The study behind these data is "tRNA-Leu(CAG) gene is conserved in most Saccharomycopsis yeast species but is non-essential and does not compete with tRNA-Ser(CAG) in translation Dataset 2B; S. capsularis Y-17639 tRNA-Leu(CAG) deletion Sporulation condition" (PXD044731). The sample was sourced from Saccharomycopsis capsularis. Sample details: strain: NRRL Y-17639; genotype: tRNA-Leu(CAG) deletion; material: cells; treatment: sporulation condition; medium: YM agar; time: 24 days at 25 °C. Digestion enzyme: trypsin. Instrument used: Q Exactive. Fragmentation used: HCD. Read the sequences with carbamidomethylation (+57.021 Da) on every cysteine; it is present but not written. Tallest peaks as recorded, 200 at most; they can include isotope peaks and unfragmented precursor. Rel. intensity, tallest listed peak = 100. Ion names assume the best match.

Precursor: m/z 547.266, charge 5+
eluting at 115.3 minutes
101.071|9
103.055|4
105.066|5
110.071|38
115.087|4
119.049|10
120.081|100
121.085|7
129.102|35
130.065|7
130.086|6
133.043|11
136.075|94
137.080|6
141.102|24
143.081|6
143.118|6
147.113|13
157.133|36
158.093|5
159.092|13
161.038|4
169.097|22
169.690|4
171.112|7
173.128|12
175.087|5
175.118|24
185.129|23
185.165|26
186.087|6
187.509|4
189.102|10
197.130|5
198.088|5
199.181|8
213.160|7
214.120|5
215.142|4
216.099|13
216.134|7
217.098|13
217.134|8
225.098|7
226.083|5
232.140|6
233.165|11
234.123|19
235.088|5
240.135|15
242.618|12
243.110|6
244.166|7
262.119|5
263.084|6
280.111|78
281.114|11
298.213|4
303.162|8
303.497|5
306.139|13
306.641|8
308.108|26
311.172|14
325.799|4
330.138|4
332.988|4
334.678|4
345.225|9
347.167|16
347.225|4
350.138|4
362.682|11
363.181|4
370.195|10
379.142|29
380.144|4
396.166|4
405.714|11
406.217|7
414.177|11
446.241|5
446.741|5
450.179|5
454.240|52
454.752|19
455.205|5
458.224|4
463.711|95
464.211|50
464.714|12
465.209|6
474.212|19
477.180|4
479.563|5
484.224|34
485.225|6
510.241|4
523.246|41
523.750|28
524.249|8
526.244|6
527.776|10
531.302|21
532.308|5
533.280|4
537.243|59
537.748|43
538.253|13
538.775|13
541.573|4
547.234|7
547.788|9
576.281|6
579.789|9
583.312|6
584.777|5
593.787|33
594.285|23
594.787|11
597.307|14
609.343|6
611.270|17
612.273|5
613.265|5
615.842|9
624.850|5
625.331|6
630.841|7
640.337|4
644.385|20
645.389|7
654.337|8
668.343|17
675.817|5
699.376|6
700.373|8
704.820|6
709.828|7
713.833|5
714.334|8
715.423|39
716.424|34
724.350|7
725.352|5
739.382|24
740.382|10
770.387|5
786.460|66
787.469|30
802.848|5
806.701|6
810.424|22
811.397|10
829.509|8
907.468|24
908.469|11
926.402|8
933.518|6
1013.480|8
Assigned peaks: [(101.071, "imm Q"), (110.071, "imm H"), (115.087, "int AA-28"), (120.081, "imm F"), (121.085, "imm F iso1"), (136.075, "imm Y"), (137.080, "imm Y iso1"), (141.102, "int PA-28"), (143.081, "int AA"), (157.133, "int AI-28"), (158.093, "y1-17"), (169.097, "int PA"), (175.118, "y1"), (185.129, "int AI"), (198.088, "int SQ-18"), (214.120, "int AAA"), (216.099, "int SQ"), (234.123, "int NF-28"), (240.135, "int PAA"), (242.618, "y4(2+)"), (243.110, "int QN"), (262.119, "int NF"), (303.162, "y9(3+)"), (303.497, "y9(3+) iso1"), (306.139, "b5(2+)"), (306.641, "b5(2+) iso1"), (311.172, "int PAAA"), (330.138, "y3-17"), (334.678, "y6(2+)"), (347.167, "y3"), (362.682, "b6(2+)"), (363.181, "b6(2+) iso1"), (370.195, "y7(2+)"), (405.714, "y8(2+)"), (406.217, "y8(2+) iso1"), (454.240, "y9(2+)"), (463.711, "b8(2+)"), (464.211, "b8(2+) iso1"), (464.714, "b8(2+) iso2"), (474.212, "b4"), (479.563, "b12(3+)"), (484.224, "y4"), (485.225, "y4 iso1"), (527.776, "y10(2+)"), (537.243, "b9(2+)"), (537.748, "b9(2+) iso1"), (538.253, "b9(2+) iso2"), (576.281, "y11-17(2+)"), (584.777, "b10-18(2+)"), (593.787, "b10(2+)"), (594.285, "b10(2+) iso1"), (594.787, "b10(2+) iso2"), (597.307, "y5"), (611.270, "b5"), (612.273, "b5 iso1"), (668.343, "y6"), (709.828, "b12-18(2+)"), (724.350, "b6"), (725.352, "b6 iso1"), (739.382, "y7"), (740.382, "y7 iso1"), (810.424, "y8"), (811.397, "b7"), (907.468, "y9"), (908.469, "y9 iso1"), (926.402, "b8")]
Best match: RMADHLSDFLYSQNFPAAAIHGDR, probability 99%
Modifications: none
Formula: C120H178N36O36S
Monoisotopic mass: 2731.2925 Da
Backbone bonds with an ion: 17 of 23
Measured neutral mass: 2731.294 Da